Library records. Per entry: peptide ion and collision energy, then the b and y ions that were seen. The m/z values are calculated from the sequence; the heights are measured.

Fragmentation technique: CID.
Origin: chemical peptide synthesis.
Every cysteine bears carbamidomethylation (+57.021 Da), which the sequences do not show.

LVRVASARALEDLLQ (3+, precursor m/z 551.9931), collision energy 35
213.160 [0.01] [b2]
260.160 [0.14] [y2]
313.703 [0.01] [b6^2]
349.221 [0.01] [b7^2]
369.261 [0.01] [b3]
373.245 [0.01] [y3]
427.272 [0.01] [b8^2]
462.791 [0.01] [b9^2]
468.329 [0.01] [b4]
479.272 [0.01] [y8^2]
488.271 [0.06] [y4]
519.333 [0.06] [b10^2]
539.366 [0.01] [b5]
583.854 [0.09] [b11^2]
617.314 [0.02] [y5]
641.367 [0.12] [b12^2]
643.359 [0.01] [y12^2]
697.909 [1.00] [b13^2]
721.410 [0.01] [y13^2]
730.398 [0.01] [y6]
770.944 [0.01] [y14^2]
801.435 [0.01] [y7]
957.536 [0.01] [y8]
1115.605 [0.01] [y10]

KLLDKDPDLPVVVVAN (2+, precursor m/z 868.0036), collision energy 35
242.186 [0.01] [b2]
303.166 [0.01] [y3]
355.270 [0.02] [b3]
402.235 [0.04] [y4]
463.253 [0.01] [b8^2]
470.297 [0.09] [b4]
501.303 [0.02] [y5]
568.322 [0.01] [b10^2]
598.392 [0.06] [b5]
600.372 [0.01] [y6]
617.856 [0.08] [b11^2]
633.359 [0.01] [y12^2]
667.390 [0.27] [b12^2]
690.872 [0.01] [y13^2]
697.424 [0.13] [y7]
713.419 [0.21] [b6]
716.924 [1.00] [b13^2]
747.414 [0.01] [y14^2]
766.458 [0.93] [b14^2]
801.977 [0.94] [b15^2]
810.472 [0.13] [b7]
810.508 [0.13] [y8]
925.499 [0.15] [b8]
925.535 [0.15] [y9]
1022.588 [0.18] [y10]
1038.583 [0.42] [b9]
1135.636 [0.01] [b10]
1137.615 [0.11] [y11]
1234.704 [0.12] [b11]
1265.710 [0.06] [y12]
1333.773 [0.15] [b12]
1380.737 [0.02] [y13]
1432.841 [0.09] [b13]
1493.821 [0.01] [y14]
1531.909 [0.01] [b14]
1602.947 [0.01] [b15]
1606.905 [0.01] [y15]

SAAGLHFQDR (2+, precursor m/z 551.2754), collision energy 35
159.076 [0.01] [b2]
175.119 [0.08] [y1]
230.114 [0.02] [b3]
269.143 [0.07] [b6^2]
287.135 [0.07] [b4]
290.146 [0.05] [y2]
342.677 [0.01] [b7^2]
351.670 [0.25] [y5^2]
400.219 [0.09] [b5]
406.706 [0.01] [b8^2]
408.212 [0.07] [y6^2]
418.204 [0.15] [y3]
436.722 [0.37] [y7^2]
464.220 [0.01] [b9^2]
472.241 [1.00] [y8^2]
507.759 [0.12] [y9^2]
537.278 [0.19] [b6]
565.273 [0.54] [y4]
684.346 [0.09] [b7]
702.332 [0.96] [y5]
812.405 [0.04] [b8]
815.416 [0.10] [y6]
872.437 [0.20] [y7]
927.432 [0.18] [b9]
943.474 [0.09] [y8]
1014.512 [0.01] [y9]

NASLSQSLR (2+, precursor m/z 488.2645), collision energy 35
175.119 [0.05] [y1]
186.087 [0.32] [b2]
252.150 [0.01] [y4^2]
273.119 [0.09] [b3]
288.203 [0.07] [y2]
295.666 [0.01] [y5^2]
352.208 [0.02] [y6^2]
375.235 [0.13] [y3]
386.203 [0.14] [b4]
395.725 [0.05] [y7^2]
431.243 [0.09] [y8^2]
473.235 [0.06] [b5]
503.294 [0.14] [y4]
590.326 [0.75] [y5]
601.294 [0.04] [b6]
688.326 [0.03] [b7]
703.410 [0.47] [y6]
790.442 [1.00] [y7]
801.410 [0.03] [b8]
861.479 [0.01] [y8]

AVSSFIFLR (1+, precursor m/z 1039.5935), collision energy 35
288.203 [0.01] [y2]
345.177 [0.06] [b4]
435.271 [0.61] [y3]
492.245 [0.46] [b5]
548.355 [1.00] [y4]
605.329 [0.70] [b6]
695.424 [1.00] [y5]
752.398 [0.63] [b7]
782.456 [0.77] [y6]
865.482 [0.33] [b8]
869.488 [0.44] [y7]
968.556 [0.11] [y8]

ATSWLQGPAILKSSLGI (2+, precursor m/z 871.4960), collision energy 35
260.124 [0.01] [b3]
302.207 [0.03] [y3]
389.239 [0.05] [y4]
446.203 [0.03] [b4]
451.289 [0.03] [y9^2]
476.271 [0.05] [y5]
528.327 [0.15] [y11^2]
559.287 [0.13] [b5]
592.356 [0.06] [y12^2]
604.366 [0.33] [y6]
677.380 [0.07] [b13^2]
687.346 [0.21] [b6]
717.451 [1.00] [y7]
720.896 [0.19] [b14^2]
744.367 [0.20] [b7]
777.438 [0.52] [b15^2]
785.454 [0.22] [y15^2]
805.949 [0.52] [b16^2]
830.535 [0.27] [y8]
835.977 [0.13] [y16^2]
841.420 [0.11] [b8]
901.572 [0.03] [y9]
912.457 [0.16] [b9]
998.624 [0.39] [y10]
1025.542 [0.27] [b10]
1055.646 [0.75] [y11]
1138.625 [0.25] [b11]
1183.704 [0.23] [y12]
1266.720 [0.09] [b12]
1296.789 [0.18] [y13]
1353.753 [0.09] [b13]
1440.785 [0.13] [b14]
1482.868 [0.05] [y14]
1553.869 [0.01] [b15]
1569.900 [0.01] [y15]

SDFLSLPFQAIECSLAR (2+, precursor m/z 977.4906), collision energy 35
350.135 [0.02] [b3]
359.240 [0.01] [y3]
446.272 [0.01] [y4]
460.237 [0.01] [y8^2]
463.219 [0.02] [b4]
524.266 [0.01] [y9^2]
550.251 [0.02] [b5]
597.800 [0.01] [y10^2]
606.303 [0.06] [y5]
646.327 [0.05] [y11^2]
663.335 [0.09] [b6]
702.869 [0.04] [y12^2]
735.345 [0.12] [y6]
746.385 [0.01] [y13^2]
760.388 [0.01] [b7]
802.927 [0.03] [y14^2]
848.429 [0.07] [y7]
876.461 [0.05] [y15^2]
907.456 [0.02] [b8]
919.467 [0.09] [y8]
1035.515 [0.02] [b9]
1047.525 [0.04] [y9]
1106.552 [0.02] [b10]
1194.594 [0.02] [y10]
1219.636 [0.03] [b11]
1291.646 [1.00] [y11]
1348.678 [0.03] [b12]
1404.730 [0.07] [y12]
1491.762 [0.08] [y13]
1508.709 [0.01] [b13]
1595.741 [0.01] [b14]
1604.846 [0.01] [y14]
1708.825 [0.02] [b15]
1779.862 [0.02] [b16]

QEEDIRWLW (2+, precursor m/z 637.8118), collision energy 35
205.097 [0.55] [y1]
258.108 [0.11] [b2]
318.181 [0.19] [y2]
386.185 [0.01] [b6^2]
387.151 [0.08] [b3]
387.227 [0.08] [y5^2]
444.740 [0.01] [y6^2]
479.225 [0.16] [b7^2]
502.178 [0.13] [b4]
504.261 [0.22] [y3]
509.261 [0.04] [y7^2]
535.767 [0.96] [b8^2]
573.783 [0.01] [y8^2]
615.262 [0.17] [b5]
660.362 [1.00] [y4]
771.363 [0.19] [b6]
773.446 [0.45] [y5]
888.473 [0.20] [y6]
957.442 [0.14] [b7]
1017.515 [0.32] [y7]
1070.526 [0.61] [b8]
1146.558 [0.01] [y8]

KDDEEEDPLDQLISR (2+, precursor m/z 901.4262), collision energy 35
262.151 [0.01] [y2]
359.156 [0.03] [b3]
375.235 [0.02] [y3]
431.159 [0.01] [b7^2]
471.274 [0.02] [y8^2]
479.685 [0.01] [b8^2]
488.199 [0.05] [b4]
488.319 [0.05] [y4]
536.227 [0.01] [b9^2]
593.309 [0.01] [y10^2]
616.378 [0.31] [y5]
617.241 [0.14] [b5]
657.770 [0.01] [b11^2]
657.830 [0.01] [y11^2]
714.312 [0.02] [b12^2]
731.405 [0.07] [y6]
746.284 [0.08] [b6]
779.865 [0.01] [y13^2]
814.370 [0.01] [b14^2]
837.379 [0.02] [y14^2]
844.489 [0.08] [y7]
861.311 [0.70] [b7]
941.541 [1.00] [y8]
958.364 [0.01] [b8]
1056.568 [0.17] [y9]
1071.448 [0.04] [b9]
1185.611 [0.10] [y10]
1186.475 [0.31] [b10]
1314.533 [0.08] [b11]
1314.654 [0.08] [y11]
1427.617 [0.03] [b12]
1443.696 [0.06] [y12]
1540.701 [0.04] [b13]
1558.723 [0.05] [y13]
1627.733 [0.01] [b14]
1673.750 [0.05] [y14]

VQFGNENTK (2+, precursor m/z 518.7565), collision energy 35
147.113 [0.01] [y1]
228.134 [0.31] [b2]
246.127 [0.01] [y4^2]
248.160 [0.01] [y2]
303.148 [0.01] [y5^2]
331.659 [0.01] [y6^2]
362.203 [0.02] [y3]
375.203 [0.07] [b3]
405.193 [0.01] [y7^2]
432.224 [0.01] [b4]
469.222 [0.08] [y8^2]
491.246 [0.01] [y4]
546.267 [0.01] [b5]
605.289 [0.02] [y5]
662.310 [0.18] [y6]
675.310 [0.01] [b6]
789.353 [0.01] [b7]
809.379 [1.00] [y7]
890.400 [0.01] [b8]
937.437 [0.01] [y8]

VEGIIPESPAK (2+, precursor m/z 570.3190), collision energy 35
218.150 [0.01] [y2]
229.118 [0.12] [b2]
286.140 [0.08] [b3]
315.203 [0.03] [y3]
371.211 [0.21] [y7^2]
399.224 [0.27] [b4]
402.235 [0.03] [y4]
427.753 [0.01] [y8^2]
456.263 [0.01] [y9^2]
512.308 [0.51] [b5]
520.785 [0.02] [y10^2]
531.277 [0.01] [y5]
609.361 [0.01] [b6]
628.330 [1.00] [y6]
738.403 [0.02] [b7]
741.414 [0.57] [y7]
825.435 [0.01] [b8]
854.498 [0.02] [y8]
911.520 [0.38] [y9]
993.525 [0.01] [b10]
1040.562 [0.01] [y10]